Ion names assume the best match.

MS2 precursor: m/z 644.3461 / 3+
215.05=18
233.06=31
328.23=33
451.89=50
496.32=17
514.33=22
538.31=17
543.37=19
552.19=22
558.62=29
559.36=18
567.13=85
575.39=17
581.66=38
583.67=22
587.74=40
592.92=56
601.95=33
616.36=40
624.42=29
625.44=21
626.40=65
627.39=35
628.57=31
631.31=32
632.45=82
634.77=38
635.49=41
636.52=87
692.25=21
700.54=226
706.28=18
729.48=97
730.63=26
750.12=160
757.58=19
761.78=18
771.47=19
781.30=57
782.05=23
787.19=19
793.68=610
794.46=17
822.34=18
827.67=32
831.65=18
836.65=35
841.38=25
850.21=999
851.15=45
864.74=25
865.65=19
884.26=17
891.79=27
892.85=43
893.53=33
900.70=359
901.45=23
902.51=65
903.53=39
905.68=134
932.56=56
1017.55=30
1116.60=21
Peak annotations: y5 = 616.36 | y6 = 729.48 | y11++ = 636.52 | y12++ = 700.54 | y13++ = 750.12 | y14++ = 793.68 | y15++ = 850.21 | y15+++ = 567.13 | y16++ = 900.70 | b2 = 233.06 | b10++ = 552.19 | b11++ = 601.95 | b15++ = 836.65 | b3-H2O = 328.23 | b5-H2O = 514.33 | a6 = 632.45 | y6 M+1 = 730.63
Best hit: MTISVQGDRDVLEQVIK
Match probability: 0.99
PTMs: none | Chemical formula: C82H143N23O28S | Calculated mass: 1930.0194 Da | Explained intensity: 66% | Backbone bonds with an ion: 10 of 16 | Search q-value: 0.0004 | Residues whose order the peaks leave open: G7-D10, E13-V15, I16-K17

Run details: Recorded for this sample: run type: fraction series; organism: Methanosaeta and Candidatus Velamenicoccus archaeovorus (enrichment culture); material: cells; medium: methanogenic medium with limonene as carbon source; fraction: gel slice 10. The sample was digested using trypsin. Fragmentation was carried out by CID, with LTQ Orbitrap Velos as the instrument. Fragment tolerance: 0.5 m/z.